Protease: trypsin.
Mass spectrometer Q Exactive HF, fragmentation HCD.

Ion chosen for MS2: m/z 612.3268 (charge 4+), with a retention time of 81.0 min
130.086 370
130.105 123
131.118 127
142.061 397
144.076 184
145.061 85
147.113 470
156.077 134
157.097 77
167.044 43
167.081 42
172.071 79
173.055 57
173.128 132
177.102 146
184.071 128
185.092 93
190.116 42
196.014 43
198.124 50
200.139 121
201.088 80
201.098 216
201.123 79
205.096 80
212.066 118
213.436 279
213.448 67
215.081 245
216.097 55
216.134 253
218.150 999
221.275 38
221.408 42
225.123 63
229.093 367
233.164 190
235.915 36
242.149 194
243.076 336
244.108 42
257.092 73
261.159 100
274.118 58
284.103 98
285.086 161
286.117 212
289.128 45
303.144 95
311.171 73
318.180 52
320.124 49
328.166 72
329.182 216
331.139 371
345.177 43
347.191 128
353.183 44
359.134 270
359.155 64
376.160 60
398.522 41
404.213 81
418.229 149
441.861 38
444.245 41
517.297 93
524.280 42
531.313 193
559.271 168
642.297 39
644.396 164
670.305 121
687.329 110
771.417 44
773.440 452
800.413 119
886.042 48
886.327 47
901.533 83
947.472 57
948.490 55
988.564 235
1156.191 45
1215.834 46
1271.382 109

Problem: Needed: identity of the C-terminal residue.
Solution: Lysine (K)

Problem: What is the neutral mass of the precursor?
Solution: The calculation (m/z − 1.00728) × 4 returns 2445.278 Da.

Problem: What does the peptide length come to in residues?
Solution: Residue count: 22.

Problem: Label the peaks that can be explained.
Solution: y1-NH3 130.086, a1 144.076, y1 147.113, internal PS-CO 157.097, internal PS-H2O 167.081, b1 172.071, internal GF-CO 177.102, internal PS 185.092, internal SK-H2O 198.124, y2-H2O 200.139, internal AE 201.088, a2 201.098, y2-NH3 201.123, internal GF 205.096, b2-NH3 212.066, internal QS 216.097, internal SK 216.134, y2 218.150, b2 229.093, internal FI-CO 233.164, internal IQ 242.149, internal FI 261.159, internal GFI 318.180, y3-H2O 329.182, internal SKE 345.177, y3 347.191, b3-NH3 359.134, internal KDD 359.155, b3 376.160, y4 418.229, internal SLKD 444.245, y5 531.313, y6 644.396, y7 773.440, y8 901.533, y9 988.564

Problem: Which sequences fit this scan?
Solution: [Carbamidomethyl]-NGFIQSLKDDPSVSKEILAEAK, 0.85

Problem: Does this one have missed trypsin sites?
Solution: 2 found, after K8 and K15.

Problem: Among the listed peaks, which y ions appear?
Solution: y1, y2, y3, y4, y5, y6, y7, y8 and y9.

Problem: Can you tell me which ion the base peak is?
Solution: That peak, m/z 218.150, is y2: the last 2 residues (AK), charge 1+.